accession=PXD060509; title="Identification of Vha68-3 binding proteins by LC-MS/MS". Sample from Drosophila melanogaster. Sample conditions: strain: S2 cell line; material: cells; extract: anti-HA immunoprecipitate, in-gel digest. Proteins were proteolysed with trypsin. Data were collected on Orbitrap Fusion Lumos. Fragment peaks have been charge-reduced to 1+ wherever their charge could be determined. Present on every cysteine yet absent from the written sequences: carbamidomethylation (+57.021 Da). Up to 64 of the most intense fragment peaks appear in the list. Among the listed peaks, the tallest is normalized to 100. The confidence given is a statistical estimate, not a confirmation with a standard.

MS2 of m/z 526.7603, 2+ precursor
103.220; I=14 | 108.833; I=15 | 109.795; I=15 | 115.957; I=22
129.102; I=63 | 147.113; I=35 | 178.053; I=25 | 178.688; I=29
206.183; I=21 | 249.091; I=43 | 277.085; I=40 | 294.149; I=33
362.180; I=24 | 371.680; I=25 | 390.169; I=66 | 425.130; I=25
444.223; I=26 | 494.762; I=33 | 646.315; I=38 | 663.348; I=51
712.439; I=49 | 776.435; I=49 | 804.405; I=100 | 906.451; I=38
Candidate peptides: {"M(+15.99)EIQQIM(+15.99)K": "almost certain, 99%"}
Modifications: oxidation on M1 and oxidation on M7
Molecular formula: C43H77N11O15S2
Precursor mass error: +1.7 ppm
Measured neutral mass: 1051.506 Da
Labelled peaks:
- y1-H2O, 129.10
- y1, 147.11
- a2, 249.09
- b2, 277.09
- y2, 294.15
- b3, 390.17
- parent-CH4SO 2+, 494.76
- y5, 663.35
- y6-CH4SO, 712.44
- y6, 776.44